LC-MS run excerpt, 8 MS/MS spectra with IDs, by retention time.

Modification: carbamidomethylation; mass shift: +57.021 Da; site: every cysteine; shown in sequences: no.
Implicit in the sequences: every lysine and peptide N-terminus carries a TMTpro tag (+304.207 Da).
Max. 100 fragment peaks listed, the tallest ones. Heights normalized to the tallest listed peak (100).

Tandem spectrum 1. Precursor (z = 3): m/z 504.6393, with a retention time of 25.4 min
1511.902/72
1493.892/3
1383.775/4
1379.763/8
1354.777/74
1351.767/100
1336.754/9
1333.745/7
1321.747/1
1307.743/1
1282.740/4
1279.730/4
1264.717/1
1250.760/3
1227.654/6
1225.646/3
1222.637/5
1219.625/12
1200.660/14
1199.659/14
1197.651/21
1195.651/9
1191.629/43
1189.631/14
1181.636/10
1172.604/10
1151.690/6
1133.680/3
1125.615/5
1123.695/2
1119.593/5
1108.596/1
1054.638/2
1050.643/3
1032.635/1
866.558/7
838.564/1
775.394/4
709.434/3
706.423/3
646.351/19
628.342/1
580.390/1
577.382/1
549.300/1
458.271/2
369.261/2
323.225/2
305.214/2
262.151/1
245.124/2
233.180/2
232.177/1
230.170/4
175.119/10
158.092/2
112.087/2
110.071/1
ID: KEPSTVSR [90%]
Modified residues: only the fixed ones
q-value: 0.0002
Taxon: Rattus norvegicus
Neutral mass: 1510.896 Da
Fragment ions: 112.087: imm. R-NH3 | 158.092: y_1-NH3 | 175.119: y_1 | 245.124: y_2-NH3 | 262.151: y_2 | 305.214: intact tag | 369.261: b_1^2 | 549.300: y_5 | 628.342: y_6-H2O | 646.351: y_6 | 775.394: y_7 | 838.564: a_2 | 866.558: b_2 | 1032.635: b_4-H2O | 1050.643: b_4 | 1123.695: a_5 | 1133.680: b_5-H2O | 1151.690: b_5 | 1250.760: b_6 | 1511.902: parent

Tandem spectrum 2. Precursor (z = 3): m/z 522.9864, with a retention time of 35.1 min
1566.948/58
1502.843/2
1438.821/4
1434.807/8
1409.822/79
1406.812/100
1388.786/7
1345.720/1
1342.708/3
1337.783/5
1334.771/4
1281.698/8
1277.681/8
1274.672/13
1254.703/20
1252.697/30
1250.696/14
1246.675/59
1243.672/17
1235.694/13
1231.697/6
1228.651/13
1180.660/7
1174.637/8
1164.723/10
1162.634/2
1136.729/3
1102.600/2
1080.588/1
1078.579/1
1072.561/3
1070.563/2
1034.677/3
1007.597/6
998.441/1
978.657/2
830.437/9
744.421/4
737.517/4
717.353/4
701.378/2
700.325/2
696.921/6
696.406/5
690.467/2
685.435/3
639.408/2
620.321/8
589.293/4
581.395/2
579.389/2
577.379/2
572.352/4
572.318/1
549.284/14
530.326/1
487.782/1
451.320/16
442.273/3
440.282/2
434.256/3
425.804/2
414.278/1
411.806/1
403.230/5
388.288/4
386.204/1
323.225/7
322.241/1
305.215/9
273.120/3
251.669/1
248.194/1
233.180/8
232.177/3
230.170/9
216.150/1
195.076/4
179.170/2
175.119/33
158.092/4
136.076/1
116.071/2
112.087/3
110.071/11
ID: KLQGEIDR [90%]
Modified residues: only the fixed ones
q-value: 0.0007
Taxon: Rattus norvegicus
Neutral mass: 1565.937 Da
Fragment ions: 112.087: imm. R-NH3 | 158.092: y_1-NH3 | 175.119: y_1 | 273.120: y_2-NH3 | 305.215: intact tag | 386.204: y_3-NH3 | 403.230: y_3 | 425.804: b_2^2 | 589.293: y_5 | 639.408: b_6^2 | 696.921: b_7^2 | 700.325: y_6-NH3 | 717.353: y_6 | 737.517: b_1 | 830.437: y_7 | 978.657: b_3 | 1136.729: a_5 | 1164.723: b_5 | 1566.948: parent

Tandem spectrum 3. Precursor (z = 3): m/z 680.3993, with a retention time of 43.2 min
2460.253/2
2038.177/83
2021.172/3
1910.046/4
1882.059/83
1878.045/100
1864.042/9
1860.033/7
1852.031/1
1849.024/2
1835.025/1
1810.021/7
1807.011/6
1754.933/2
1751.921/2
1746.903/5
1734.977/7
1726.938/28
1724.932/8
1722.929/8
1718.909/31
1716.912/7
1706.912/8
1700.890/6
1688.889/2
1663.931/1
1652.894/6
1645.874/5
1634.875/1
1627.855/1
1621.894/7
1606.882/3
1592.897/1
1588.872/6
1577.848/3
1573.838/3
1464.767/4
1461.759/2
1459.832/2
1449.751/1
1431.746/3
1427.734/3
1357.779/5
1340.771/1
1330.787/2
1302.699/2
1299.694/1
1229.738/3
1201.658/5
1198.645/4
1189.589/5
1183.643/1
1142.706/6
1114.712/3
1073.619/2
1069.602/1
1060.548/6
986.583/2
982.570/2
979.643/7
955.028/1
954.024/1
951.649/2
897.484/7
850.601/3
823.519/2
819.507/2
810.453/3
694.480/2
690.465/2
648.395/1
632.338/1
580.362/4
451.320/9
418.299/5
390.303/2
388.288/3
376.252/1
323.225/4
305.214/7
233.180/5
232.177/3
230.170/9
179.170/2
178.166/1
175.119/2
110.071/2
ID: LKEYSETEK [90%]
Modified residues: only the fixed ones
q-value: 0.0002
Neutral mass: 2038.176 Da
Fragment ions: 305.214: intact tag | 390.303: a_1 | 418.299: b_1 | 451.320: y_1 | 580.362: y_2 | 810.453: y_4 | 850.601: b_2 | 897.484: y_5 | 951.649: a_3 | 979.643: b_3 | 1060.548: y_6 | 1114.712: a_4 | 1142.706: b_4 | 1189.589: y_7 | 1229.738: b_5 | 1340.771: b_6-H2O | 1459.832: b_7 | 1588.872: b_8 | 1621.894: y_8

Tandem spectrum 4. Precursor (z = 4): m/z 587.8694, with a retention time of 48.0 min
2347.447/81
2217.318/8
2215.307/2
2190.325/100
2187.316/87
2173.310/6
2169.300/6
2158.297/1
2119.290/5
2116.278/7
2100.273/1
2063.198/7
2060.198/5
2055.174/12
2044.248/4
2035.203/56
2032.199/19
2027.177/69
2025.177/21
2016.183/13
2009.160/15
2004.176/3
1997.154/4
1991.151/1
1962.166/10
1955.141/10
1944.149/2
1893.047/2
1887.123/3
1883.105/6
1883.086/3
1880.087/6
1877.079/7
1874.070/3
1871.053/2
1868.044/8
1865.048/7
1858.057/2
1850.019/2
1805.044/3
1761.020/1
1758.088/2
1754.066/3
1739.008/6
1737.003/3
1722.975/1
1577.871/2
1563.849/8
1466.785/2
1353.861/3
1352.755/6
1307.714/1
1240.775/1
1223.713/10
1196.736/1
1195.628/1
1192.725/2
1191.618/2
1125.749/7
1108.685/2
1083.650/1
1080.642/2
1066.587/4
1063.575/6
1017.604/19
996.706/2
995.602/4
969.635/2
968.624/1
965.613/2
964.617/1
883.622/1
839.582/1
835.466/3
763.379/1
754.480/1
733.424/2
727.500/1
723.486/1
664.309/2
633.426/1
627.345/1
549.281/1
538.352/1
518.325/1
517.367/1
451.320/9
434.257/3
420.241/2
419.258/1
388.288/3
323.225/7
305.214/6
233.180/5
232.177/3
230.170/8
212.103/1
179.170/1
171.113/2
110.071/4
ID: EKELDELKK [90%]
Modified residues: only the fixed ones
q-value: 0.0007
Taxon: Rattus norvegicus
Neutral mass: 2347.448 Da
Fragment ions: 305.214: intact tag | 434.257: b_1 | 451.320: y_1 | 733.424: b_7^2 | 883.622: y_2 | 995.602: b_3 | 996.706: y_3 | 1108.685: b_4 | 1125.749: y_4 | 1223.713: b_5 | 1240.775: y_5 | 1352.755: b_6 | 1353.861: y_6

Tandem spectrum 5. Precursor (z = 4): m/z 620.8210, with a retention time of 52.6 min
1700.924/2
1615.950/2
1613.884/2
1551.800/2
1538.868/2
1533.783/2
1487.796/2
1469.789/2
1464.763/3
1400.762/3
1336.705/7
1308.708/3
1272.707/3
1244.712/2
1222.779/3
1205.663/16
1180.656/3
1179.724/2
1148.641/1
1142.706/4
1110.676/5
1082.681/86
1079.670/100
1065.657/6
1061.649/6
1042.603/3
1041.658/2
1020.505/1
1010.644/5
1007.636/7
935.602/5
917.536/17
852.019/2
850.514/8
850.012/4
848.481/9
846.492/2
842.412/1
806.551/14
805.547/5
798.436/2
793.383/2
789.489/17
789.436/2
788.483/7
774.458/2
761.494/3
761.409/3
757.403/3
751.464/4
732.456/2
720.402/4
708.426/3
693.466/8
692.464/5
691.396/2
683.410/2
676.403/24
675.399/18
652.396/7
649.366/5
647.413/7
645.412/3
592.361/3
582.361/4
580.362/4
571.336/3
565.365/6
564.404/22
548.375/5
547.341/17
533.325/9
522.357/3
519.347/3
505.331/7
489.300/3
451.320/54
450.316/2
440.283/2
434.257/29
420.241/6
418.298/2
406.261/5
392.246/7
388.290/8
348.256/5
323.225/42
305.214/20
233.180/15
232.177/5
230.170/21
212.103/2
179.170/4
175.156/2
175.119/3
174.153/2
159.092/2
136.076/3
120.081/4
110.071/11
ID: GRPM[+15.9949]VISSGMQSMDTMK [90%]
Modified residues: oxidation on M4
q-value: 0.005
Neutral mass: 2479.255 Da
Fragment ions: 305.214: intact tag | 451.320: y_1 | 582.361: y_2 | 683.410: y_3 | 798.436: y_4 | 1148.641: b_8 | 1205.663: b_9 | 1272.707: b_10-CH4SO | 1308.708: a_10 | 1336.705: b_10 | 1400.762: b_11-CH4SO | 1464.763: b_11 | 1487.796: b_12-CH4SO | 1533.783: b_12-H2O | 1551.800: b_12

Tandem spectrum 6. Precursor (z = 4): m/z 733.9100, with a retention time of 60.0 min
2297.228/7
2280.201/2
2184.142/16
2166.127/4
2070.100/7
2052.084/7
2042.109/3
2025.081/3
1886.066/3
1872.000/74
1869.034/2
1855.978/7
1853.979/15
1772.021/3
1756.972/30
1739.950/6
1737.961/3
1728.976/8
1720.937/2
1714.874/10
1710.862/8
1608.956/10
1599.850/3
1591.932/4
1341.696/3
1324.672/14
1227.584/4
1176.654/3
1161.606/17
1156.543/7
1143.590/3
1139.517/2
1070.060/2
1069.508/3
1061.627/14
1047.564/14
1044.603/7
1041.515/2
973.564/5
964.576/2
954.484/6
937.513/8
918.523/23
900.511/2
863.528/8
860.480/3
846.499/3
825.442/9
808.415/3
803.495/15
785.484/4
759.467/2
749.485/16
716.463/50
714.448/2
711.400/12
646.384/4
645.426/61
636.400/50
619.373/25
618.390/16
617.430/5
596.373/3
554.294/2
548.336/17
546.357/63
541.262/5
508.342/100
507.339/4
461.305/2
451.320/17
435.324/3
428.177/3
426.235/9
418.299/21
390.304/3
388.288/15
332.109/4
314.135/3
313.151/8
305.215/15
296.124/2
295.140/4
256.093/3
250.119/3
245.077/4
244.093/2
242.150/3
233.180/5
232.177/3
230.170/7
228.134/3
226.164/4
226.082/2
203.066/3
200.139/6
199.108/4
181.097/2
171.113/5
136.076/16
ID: LQVASDENYKDPTNLQGK [99%]
Modified residues: only the fixed ones
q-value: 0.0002
Neutral mass: 2931.611 Da
Fragment ions: 136.076: imm. Y | 171.113: internal VA | 181.097: internal PT-H2O | 199.108: internal PT | 200.139: internal QV-CO | 203.066: internal SD | 226.082: internal EN-H2O | 226.164: y_1^2 | 228.134: internal QV | 242.150: internal LQ | 244.093: internal EN | 245.077: internal DE | 295.140: internal PTN-H2O | 296.124: internal DPT-H2O | 305.215: intact tag | 313.151: internal PTN | 314.135: internal DPT | 332.109: internal SDE | 390.304: a_1 | 418.299: b_1 | 426.235: internal PTNL | 428.177: internal DPTN | 451.320: y_1 | 508.342: y_2 | 546.357: b_2 | 548.336: internal KD | 554.294: internal PTNLQ | 596.373: internal YK | 617.430: a_3 | 618.390: y_3-H2O | 619.373: y_3-NH3 | 636.400: y_3 | 645.426: b_3 | 711.400: internal YKD | 716.463: b_4 | 749.485: y_4 | 785.484: b_5-H2O | 803.495: b_5 | 825.442: internal NYKD | 846.499: y_5-NH3 | 863.528: y_5 | 900.511: b_6-H2O | 918.523: b_6 | 964.576: y_6 | 1044.603: y_7-NH3 | 1047.564: b_7 | 1061.627: y_7 | 1143.590: b_8-H2O | 1161.606: b_8 | 1176.654: y_8 | 1324.672: b_9 | 1591.932: y_9-NH3 | 1608.956: y_9 | 1728.976: a_10 | 1739.950: b_10-NH3 | 1756.972: b_10 | 1772.021: y_10 | 1853.979: b_11-H2O | 1869.034: y_11-NH3 | 1872.000: b_11 | 1886.066: y_11 | 2042.109: a_13 | 2052.084: b_13-H2O | 2070.100: b_13 | 2166.127: b_14-H2O | 2184.142: b_14 | 2280.201: b_15-NH3 | 2297.228: b_15

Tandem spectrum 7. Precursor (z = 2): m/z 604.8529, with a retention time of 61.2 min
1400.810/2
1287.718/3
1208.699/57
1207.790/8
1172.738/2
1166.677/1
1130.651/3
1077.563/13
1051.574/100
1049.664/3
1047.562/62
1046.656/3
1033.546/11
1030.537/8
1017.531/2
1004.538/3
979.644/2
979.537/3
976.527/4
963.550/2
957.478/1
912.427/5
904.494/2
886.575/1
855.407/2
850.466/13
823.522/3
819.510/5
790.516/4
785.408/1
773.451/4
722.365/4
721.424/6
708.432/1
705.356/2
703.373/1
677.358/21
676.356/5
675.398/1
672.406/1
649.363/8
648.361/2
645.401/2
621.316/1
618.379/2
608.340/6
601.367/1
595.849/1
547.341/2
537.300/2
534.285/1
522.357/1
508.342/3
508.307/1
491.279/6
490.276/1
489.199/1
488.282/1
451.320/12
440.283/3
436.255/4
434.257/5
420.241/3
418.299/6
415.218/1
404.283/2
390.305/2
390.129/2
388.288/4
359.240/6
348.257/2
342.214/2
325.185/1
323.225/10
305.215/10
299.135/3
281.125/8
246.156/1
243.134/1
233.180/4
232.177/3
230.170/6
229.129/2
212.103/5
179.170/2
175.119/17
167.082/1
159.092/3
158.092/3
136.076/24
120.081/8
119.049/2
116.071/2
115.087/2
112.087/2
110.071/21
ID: MTALELAR [90%]
Modified residues: only the fixed ones
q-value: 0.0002
Taxon: Rattus norvegicus
Neutral mass: 1207.691 Da
Fragment ions: 112.087: imm. R-NH3 | 158.092: y_1-NH3 | 175.119: y_1 | 229.129: y_2-NH3 | 246.156: y_2 | 305.215: intact tag | 342.214: y_3-NH3 | 359.240: y_3 | 436.255: b_1 | 488.282: y_4 | 537.300: b_2 | 595.849: parent-H2O^2 | 601.367: y_5 | 608.340: b_3 | 672.406: y_6 | 721.424: b_4 | 773.451: y_7 | 850.466: b_5 | 963.550: b_6 | 1208.699: parent

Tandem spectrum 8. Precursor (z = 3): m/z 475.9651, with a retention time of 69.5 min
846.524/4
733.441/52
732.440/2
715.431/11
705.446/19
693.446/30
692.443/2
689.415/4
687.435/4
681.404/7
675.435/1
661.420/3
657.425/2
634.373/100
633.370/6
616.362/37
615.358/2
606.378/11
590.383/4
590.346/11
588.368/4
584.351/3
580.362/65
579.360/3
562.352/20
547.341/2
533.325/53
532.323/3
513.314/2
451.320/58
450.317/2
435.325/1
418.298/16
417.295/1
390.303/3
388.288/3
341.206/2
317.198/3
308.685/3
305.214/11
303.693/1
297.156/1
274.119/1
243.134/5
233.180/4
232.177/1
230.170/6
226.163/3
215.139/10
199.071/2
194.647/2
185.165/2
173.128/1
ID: LDTVLEK [99%]
Modified residues: only the fixed ones
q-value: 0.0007
Taxon: Rattus norvegicus
Neutral mass: 1424.873 Da
Fragment ions: 215.139: internal LE-CO | 226.163: y_1^2 | 243.134: internal LE | 305.214: intact tag | 390.303: a_1 | 418.298: b_1 | 451.320: y_1 | 533.325: b_2 | 562.352: y_2-H2O | 580.362: y_2 | 606.378: a_3 | 616.362: b_3-H2O | 634.373: b_3 | 675.435: y_3-H2O | 693.446: y_3 | 705.446: a_4 | 715.431: b_4-H2O | 733.441: b_4 | 846.524: b_5

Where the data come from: The biological source of the sample is Rattus norvegicus. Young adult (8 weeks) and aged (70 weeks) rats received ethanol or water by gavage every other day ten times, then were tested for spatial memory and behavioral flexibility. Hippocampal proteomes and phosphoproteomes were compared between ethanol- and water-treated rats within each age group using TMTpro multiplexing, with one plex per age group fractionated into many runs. Sample details: material: hippocampus; time: aged (70 weeks old at start); tmt mix: ethanol gavage and water gavage rats; fraction: 6. The proteins were cleaved with trypsin. Note that the instrument was Q Exactive HF.